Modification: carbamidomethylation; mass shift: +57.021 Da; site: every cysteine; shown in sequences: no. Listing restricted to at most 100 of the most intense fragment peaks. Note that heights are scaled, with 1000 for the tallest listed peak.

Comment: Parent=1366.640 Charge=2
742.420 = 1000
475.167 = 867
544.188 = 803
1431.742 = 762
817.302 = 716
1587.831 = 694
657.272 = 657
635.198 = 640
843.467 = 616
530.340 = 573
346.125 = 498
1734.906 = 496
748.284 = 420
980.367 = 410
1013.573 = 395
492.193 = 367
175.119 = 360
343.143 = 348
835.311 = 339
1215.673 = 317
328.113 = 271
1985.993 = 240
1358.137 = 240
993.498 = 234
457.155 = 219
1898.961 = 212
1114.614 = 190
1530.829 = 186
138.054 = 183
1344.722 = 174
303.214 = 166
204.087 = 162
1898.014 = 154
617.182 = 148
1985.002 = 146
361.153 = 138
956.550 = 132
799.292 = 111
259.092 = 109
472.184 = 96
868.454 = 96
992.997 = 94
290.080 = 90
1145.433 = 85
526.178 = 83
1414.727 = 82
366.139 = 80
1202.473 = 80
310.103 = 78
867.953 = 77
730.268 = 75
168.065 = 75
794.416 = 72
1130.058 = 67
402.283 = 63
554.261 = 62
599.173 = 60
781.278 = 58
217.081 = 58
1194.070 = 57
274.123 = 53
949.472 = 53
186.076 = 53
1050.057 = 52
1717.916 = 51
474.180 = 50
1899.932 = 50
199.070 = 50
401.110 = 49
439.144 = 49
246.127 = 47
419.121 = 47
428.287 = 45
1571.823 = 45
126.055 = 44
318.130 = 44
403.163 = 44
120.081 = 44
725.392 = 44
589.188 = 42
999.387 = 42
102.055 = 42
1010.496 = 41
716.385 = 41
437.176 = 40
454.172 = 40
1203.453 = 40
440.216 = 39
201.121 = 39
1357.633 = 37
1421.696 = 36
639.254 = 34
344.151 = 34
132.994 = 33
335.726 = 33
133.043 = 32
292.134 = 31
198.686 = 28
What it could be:
- [+27.9949]-STEECLSYFGVSETTGLTPDQVKR	0.90
Mods: formylation on the N-terminus; Molecular formula: C116H182N30O44S; Calculated mass: 2731.2647 Da; Bond coverage: 21 of 23; From protein: Sarcoplasmic/endoplasmic reticulum calcium ATPase 1 (Atp2a1, Q8R429); Protein positions: 8-31; Taxon: Mus musculus; Measured neutral mass: 2731.265 Da; Residues the ladder does not order: S1-T2, P19-D20
Peak identities: {"102.06": "immonium E", "120.08": "immonium F", "133.04": "immonium C(cam)", "175.12": "y1", "199.07": "b2-H2O", "201.12": "internal-LS", "217.08": "b2", "246.13": "internal-CL-CO", "259.09": "internal-EE", "274.12": "internal-CL", "290.08": "internal-EC", "303.21": "y2", "318.13": "a3", "328.11": "b3-H2O", "343.14": "internal-CLS-H2O", "346.13": "b3", "361.15": "internal-CLS", "401.11": "internal-EEC-H2O", "402.28": "y3", "403.16": "internal-ECL", "419.12": "internal-EEC", "440.22": "internal-PDQV", "457.16": "b4-H2O", "475.17": "b4", "530.34": "y4", "617.18": "b5-H2O", "635.20": "b5", "716.39": "y13 2+", "725.39": "y6-NH3", "730.27": "b6-H2O", "742.42": "y6", "748.28": "b6", "794.42": "y15 2+", "817.30": "b7-H2O", "835.31": "b7", "843.47": "y7", "867.95": "y16 2+", "868.45": "y16 2+ 13C", "949.47": "y17 2+", "956.55": "y8", "980.37": "b8-H2O", "993.00": "y18 2+", "1013.57": "y9", "1114.61": "y10", "1145.43": "b9", "1194.07": "y21 2+", "1202.47": "b10", "1215.67": "y11", "1344.72": "y12", "1357.63": "precursor-H2O 2+", "1358.14": "precursor-NH3 2+", "1414.73": "y13-NH3", "1431.74": "y13", "1530.83": "y14", "1587.83": "y15", "1734.91": "y16", "1985.00": "y18", "1985.99": "y18 13C"}

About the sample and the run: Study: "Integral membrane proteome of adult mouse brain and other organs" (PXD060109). Source organism: Mus musculus. Sample details: genotype: wild type; material: skeletal muscle; extract: integral membrane fraction (carbonate-extracted); time: adult. The sample was digested using trypsin.